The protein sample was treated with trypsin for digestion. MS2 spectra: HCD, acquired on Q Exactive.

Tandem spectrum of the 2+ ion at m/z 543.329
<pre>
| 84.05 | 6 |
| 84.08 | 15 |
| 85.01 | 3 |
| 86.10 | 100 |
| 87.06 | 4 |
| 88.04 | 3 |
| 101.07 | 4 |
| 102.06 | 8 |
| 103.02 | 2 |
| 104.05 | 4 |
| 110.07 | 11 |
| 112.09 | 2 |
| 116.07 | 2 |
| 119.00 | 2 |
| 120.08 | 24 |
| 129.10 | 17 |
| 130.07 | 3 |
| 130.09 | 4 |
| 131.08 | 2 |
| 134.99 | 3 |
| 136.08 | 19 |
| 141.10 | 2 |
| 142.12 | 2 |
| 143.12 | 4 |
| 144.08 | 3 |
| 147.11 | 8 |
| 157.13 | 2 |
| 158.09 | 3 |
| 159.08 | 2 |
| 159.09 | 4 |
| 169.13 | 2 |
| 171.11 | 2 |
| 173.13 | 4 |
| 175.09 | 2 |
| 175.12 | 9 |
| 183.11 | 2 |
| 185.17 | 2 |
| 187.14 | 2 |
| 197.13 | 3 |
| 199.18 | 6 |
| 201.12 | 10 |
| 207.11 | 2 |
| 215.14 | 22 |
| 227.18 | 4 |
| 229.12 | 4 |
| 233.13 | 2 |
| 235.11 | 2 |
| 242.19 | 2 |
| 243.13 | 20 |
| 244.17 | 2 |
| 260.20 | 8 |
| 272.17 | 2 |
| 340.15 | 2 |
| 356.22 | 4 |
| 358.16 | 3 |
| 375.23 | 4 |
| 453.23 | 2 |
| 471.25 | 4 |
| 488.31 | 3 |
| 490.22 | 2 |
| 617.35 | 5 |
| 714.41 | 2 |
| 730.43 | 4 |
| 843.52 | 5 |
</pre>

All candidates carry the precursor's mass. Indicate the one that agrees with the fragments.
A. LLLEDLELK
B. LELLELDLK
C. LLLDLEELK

It is B, LELLELDLK.

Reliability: firm
Matched peaks: imm(E-H2O) (84.05); imm(K-NH3) (84.08); imm(L/I) (86.10); imm(D) (88.04); imm(E) (102.06); y1-H2O (129.10); y1-NH3 (130.09); y1 (147.11); int. LL-CO (199.18); int. LD-CO (201.12); a2 (215.14); int. LL (227.18); int. LD (229.12); y2-H2O (242.19); b2 (243.13); y2 (260.20); int. ELD-H2O (340.15); b3 (356.22); int. ELD (358.16); y3 (375.23); int. LELD (471.25); y4 (488.31); y5 (617.35); y6 (730.43); y7 (843.52)